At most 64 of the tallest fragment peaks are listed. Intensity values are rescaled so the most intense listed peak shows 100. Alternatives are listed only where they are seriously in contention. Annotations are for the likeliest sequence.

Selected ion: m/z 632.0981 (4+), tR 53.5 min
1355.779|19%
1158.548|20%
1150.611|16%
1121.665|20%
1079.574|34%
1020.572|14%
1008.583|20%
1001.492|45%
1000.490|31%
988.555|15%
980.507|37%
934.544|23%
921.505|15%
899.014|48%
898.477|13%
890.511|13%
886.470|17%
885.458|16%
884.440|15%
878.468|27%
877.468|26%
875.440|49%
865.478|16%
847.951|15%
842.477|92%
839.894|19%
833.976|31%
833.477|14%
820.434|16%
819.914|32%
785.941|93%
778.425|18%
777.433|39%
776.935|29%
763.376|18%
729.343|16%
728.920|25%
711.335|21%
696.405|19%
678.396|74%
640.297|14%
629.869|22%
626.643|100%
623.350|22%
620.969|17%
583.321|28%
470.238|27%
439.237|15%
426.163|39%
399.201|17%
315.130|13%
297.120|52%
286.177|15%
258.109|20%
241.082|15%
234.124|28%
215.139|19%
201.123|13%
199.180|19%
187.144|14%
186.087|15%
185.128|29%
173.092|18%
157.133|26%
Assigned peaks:
* 157.133 = internal AL-CO
* 173.092 = internal TA
* 185.128 = internal AL
* 186.087 = internal GQ
* 187.144 = internal LT-CO
* 215.139 = internal LT
* 258.109 = internal QE
* 286.177 = internal LTA
* 297.120 = b3-H2O
* 315.130 = b3
* 399.201 = y3
* 426.163 = b4-H2O
* 470.238 = y4
* 583.321 = y5
* 629.869 = y11++
* 640.297 = b6-H2O
* 678.396 = y12++
* 696.405 = y6
* 711.335 = b7-H2O
* 728.920 = y13++
* 729.343 = b7
* 776.935 = y14-H2O++
* 777.433 = y14-NH3++
* 785.941 = y14++
* 833.477 = y15-H2O++
* 833.976 = y15-NH3++
* 842.477 = y15++
* 890.511 = y16-NH3++
* 899.014 = y16++
* 934.544 = y17++
* 1008.583 = y9
* 1121.665 = y10
* 1355.779 = y12
Possible peptides:
1) EGQELTALLNTPHIQALLLAHDK (confidence 99%)
PTMs: none | Molecular formula: C112H185N31O35 | Error: -0.6 ppm | Matched intensity: 56% | Bonds covered: 14 of 22 | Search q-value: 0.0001 | Order not fixed by the main ion series: E1-Q3, E4-T6, Q15-L17, H21-K23

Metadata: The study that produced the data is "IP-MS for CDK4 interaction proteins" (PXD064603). In terms of species, the sample is from Homo sapiens. Experimental condition: strain: HEK-293T; material: cells; genotype: Flag-CDK4 overexpression; treatment: anti-Flag immunoprecipitation; time: 48 h after transfection; extract: Flag M2-agarose pull-down, SDS-PAGE. Peptides were generated by digestion with trypsin. These are HCD spectra acquired on Orbitrap Fusion Lumos.